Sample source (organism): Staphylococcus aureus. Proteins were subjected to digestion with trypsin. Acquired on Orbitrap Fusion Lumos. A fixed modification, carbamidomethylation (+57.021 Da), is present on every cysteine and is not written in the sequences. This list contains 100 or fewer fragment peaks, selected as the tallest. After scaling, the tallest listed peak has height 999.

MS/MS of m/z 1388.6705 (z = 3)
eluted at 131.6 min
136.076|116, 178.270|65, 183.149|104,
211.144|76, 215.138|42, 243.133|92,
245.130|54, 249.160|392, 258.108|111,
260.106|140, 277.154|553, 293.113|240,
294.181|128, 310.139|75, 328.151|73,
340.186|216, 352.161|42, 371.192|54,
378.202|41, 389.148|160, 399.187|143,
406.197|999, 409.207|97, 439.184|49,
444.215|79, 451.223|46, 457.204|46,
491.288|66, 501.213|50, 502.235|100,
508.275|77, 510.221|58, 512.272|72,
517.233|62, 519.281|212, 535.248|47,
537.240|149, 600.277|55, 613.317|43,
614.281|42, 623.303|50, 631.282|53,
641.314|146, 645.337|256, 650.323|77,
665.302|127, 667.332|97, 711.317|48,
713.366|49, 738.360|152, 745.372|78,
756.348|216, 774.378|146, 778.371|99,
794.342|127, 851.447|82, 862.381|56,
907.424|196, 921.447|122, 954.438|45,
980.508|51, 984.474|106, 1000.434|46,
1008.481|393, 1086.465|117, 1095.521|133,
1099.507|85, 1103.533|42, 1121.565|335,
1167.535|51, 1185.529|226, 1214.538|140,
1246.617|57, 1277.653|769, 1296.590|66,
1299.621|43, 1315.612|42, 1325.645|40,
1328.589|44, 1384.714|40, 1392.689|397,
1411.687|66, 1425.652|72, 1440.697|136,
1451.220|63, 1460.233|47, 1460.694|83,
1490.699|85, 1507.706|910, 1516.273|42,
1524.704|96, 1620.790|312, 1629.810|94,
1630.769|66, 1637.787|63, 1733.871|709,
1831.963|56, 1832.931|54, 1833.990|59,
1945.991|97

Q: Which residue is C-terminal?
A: Lysine (K).

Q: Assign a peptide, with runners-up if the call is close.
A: {"IYEIMQEPIEPTEALEDSENVLIDDGVLSFEHVDFK": "secure"}

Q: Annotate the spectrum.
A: b3 = 406.197 | y13 = 1507.706 | y11 = 1277.653 | y15 = 1733.871 | b2 = 277.154 | y12 = 1392.689 | y8 = 1008.481 | a2 = 249.160 | y9 = 1121.565 | y14 = 1620.790 | y5 = 645.337 | internal-YE = 293.113 | internal-EPI = 340.186 | b4 = 519.281 | b7 = 907.424 | internal-MQE = 389.148 | internal-YEIM = 537.240 | internal-PTEALE = 641.314 | y6 = 774.378 | internal-PTEA = 399.187 | internal-MQ = 260.106 | y2 = 294.181 | y7 = 921.447 | imm. Y = 136.076 | internal-QE = 258.108 | internal-PI-CO = 183.149 | internal-EIMQ = 502.235 | b6 = 778.371 | internal-PIEPTE = 667.332 | y3 = 409.207 | internal-EI = 243.133 | b5 = 650.323 | y4 = 508.275 | internal-PI = 211.144 | internal-EPT-H2O = 310.139 | internal-EPT = 328.151 | internal-PTEAL = 512.272 | a4 = 491.288 | b10 = 1246.617 | y16 = 1832.931 | internal-IM = 245.130 | internal-SFEH = 501.213 | internal-HVD = 352.161 | internal-EI-CO = 215.138 | a3 = 378.202 | b11-H2O = 1325.645

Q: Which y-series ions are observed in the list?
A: y2, y3, y4, y5, y6, y7, y8, y9, y11, y12, y13, y14, y15 and y16.

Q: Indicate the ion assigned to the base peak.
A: The ion b3 gives the peak at m/z 406.197; it corresponds to the first 3 residues (IYE), charge 1+.

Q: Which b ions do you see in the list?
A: b2, b3, b4, b5, b6, b7 and b10.

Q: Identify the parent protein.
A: ABC transporter ATP-binding protein/permease (LB359_00600, A0AAW4Y3B9), residues 309 to 344 (shared; other genes: 8).